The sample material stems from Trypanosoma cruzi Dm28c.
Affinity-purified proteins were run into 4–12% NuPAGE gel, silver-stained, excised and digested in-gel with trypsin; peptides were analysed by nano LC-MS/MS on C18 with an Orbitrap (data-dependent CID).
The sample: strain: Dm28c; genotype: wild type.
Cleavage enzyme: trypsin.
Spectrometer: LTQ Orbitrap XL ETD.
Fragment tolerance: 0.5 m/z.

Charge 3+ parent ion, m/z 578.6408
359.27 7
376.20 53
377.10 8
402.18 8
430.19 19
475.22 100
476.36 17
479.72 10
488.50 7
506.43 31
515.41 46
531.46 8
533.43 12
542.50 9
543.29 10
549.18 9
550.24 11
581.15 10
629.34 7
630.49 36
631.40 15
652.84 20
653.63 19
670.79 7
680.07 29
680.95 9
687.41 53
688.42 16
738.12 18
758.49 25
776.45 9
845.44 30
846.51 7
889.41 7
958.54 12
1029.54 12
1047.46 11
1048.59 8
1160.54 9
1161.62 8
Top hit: DGSGIGAAFISALVVNDK
Confidence: 99%
Lower-ranked matches: none
PTMs: none
Bond coverage: 10 of 17
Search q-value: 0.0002
Source protein: Phosphotransferase (TCDM_04644, V5BQ43)
Residues: 454-471
Neutral mass: 1732.901 Da
Order not shown by the fragments: D1-S3, G4-I5, G6-A8, N16-K18
Peak annotations:
- 376.20: y3
- 475.22: y4
- 687.41: y6
- 758.49: y7
- 845.44: y8
- 958.54: y9
- 652.84: y13++
- 738.12: y15++
- 430.19: b5
- 629.34: b8
- 776.45: b9
- 889.41: b10
- 1047.46: b12
- 1160.54: b13
- 581.15: b13++
- 630.49: b14++
- 680.07: b15++
- 359.27: y3-NH3
- 515.41: b12-H2O++
- 670.79: b15-H2O++
- 402.18: a5
- 479.72: y9++ or b11-H2O++
- 377.10: y3 isotope
- 476.36: y4 isotope
- 688.42: y6 isotope
- 846.51: y8 isotope
- 1048.59: b12 isotope
- 1161.62: b13 isotope